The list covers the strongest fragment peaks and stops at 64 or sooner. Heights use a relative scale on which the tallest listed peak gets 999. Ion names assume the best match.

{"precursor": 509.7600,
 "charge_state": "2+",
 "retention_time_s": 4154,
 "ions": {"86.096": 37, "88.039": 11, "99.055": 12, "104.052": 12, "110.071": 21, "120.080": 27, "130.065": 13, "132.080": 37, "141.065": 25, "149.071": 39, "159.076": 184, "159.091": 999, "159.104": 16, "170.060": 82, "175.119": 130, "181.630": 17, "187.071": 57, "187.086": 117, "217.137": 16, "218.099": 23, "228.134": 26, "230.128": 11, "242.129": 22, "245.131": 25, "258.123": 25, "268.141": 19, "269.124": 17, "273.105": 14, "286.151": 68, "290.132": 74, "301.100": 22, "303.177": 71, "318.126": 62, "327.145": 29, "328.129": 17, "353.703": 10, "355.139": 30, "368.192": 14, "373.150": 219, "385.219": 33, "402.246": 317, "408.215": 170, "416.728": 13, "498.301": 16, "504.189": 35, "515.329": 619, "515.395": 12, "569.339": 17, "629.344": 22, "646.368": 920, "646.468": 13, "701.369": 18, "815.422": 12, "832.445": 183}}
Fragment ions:
86.096 Imm-L/I
88.039 Imm-D
104.052 Imm-M
159.076 int AD-CO
159.091 Imm-W
175.119 y1
187.071 int AD
230.128 a2
258.123 b2
355.139 b3-H2O
373.150 b3
498.301 y4-NH3
504.189 b4
515.329 y4
629.344 y5-NH3
646.368 y5
Best candidate: WADMQLVR [85%]; WADMLQVR [15%]
Modifications: none
Theoretical neutral mass: 1017.5066 Da
Mass error: -1.1 ppm
Share of listed intensity explained: 66%
Bond coverage: 4 of 7
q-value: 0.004
Precursor neutral mass: 1017.505 Da
Peptide ends: one end was not made by the enzyme
Order taken from the database: W1-A2, Q5-V7

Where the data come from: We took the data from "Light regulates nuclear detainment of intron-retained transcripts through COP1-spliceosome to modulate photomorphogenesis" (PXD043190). Organism of origin: Arabidopsis thaliana. Experimental condition: genotype: DCS3 overexpression (HA tag); treatment: immunoprecipitation bait DCS3 (HA tag). Proteolytic enzyme: trypsin. Spectra from Orbitrap Fusion, fragmentation method HCD.